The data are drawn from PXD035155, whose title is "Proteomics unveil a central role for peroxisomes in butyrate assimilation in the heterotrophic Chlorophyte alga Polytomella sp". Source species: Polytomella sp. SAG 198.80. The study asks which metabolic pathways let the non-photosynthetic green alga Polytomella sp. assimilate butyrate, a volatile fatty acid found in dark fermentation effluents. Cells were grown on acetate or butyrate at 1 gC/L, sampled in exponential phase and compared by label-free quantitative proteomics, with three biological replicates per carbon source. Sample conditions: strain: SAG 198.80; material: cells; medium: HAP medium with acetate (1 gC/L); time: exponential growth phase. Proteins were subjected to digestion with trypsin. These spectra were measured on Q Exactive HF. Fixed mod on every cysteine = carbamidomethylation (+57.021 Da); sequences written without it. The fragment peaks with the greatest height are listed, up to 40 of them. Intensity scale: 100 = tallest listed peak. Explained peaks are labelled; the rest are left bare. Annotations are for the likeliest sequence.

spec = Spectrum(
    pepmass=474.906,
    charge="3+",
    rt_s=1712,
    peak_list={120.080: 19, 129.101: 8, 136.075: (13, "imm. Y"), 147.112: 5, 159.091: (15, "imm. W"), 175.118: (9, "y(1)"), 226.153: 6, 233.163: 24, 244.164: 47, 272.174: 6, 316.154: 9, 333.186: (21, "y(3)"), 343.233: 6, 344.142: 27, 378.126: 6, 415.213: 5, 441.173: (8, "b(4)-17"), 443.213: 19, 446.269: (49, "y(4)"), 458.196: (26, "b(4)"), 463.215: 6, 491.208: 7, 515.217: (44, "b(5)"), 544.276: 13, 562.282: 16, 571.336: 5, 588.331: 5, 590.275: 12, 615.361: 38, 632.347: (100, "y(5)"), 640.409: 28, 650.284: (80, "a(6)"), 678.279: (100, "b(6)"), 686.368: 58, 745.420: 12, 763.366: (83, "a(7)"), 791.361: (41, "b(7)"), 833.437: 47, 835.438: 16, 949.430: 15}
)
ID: RDADGYIWITGR
Confidence: 0.99
Modifications: none
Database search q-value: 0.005
Neutral mass: 1421.696 Da